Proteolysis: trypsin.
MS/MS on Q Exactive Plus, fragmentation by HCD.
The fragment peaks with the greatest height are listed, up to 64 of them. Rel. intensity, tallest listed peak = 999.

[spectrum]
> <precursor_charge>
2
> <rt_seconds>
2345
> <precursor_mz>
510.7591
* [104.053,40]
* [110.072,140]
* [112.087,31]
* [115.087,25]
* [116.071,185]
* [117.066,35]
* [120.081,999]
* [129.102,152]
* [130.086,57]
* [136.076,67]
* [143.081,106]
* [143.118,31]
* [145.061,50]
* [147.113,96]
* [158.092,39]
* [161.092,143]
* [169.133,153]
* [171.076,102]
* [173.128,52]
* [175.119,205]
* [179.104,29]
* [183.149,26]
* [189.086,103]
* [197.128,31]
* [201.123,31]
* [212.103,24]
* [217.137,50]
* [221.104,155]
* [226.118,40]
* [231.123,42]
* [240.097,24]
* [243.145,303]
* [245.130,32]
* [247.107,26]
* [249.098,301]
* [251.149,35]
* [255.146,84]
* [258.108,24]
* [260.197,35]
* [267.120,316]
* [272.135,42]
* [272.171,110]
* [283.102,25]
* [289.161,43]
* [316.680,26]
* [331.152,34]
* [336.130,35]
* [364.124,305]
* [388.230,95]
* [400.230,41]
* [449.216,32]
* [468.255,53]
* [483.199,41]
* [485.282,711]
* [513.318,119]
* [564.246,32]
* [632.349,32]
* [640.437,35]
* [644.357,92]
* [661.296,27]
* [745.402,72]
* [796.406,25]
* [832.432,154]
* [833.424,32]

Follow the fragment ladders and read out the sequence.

Precursor record: m/z 510.7591 | charge 2+ | neutral mass 1019.504 Da.

y ions in order from the C-terminus, measured from water plus a proton (19.018):
y1 175.119: +156.101 = R
y2 272.171: +97.052 = P
y3 400.230: +128.059 = Q
y4 513.318: +113.088 = L/I
y5 644.357: +131.039 = M
y6 745.402: +101.045 = T
y7 832.432: +87.030 = S
Delta (MH+ - last y): 188.08 = maybe G + M, or S + T; order not shown

Partial sequence: {188.08}STMLQPR. Mass does not tell L from I, so L stands for either.

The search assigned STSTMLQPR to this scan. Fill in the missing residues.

188.08: ST, 188.080 by calculation
The peptide's calculated mass is 1019.507 Da.

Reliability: confident, 99%
Peak assignments: Imm-M at 104.053, Imm-R-NH3 at 112.087, y1-NH3 at 158.092, a2 at 161.092, b2-H2O at 171.076, y1 at 175.119, b2 at 189.086, y2-NH3 at 255.146, b3-H2O at 258.108, y2 at 272.171, y3 at 400.230, y4 at 513.318, y5 at 644.357, y6 at 745.402, y7 at 832.432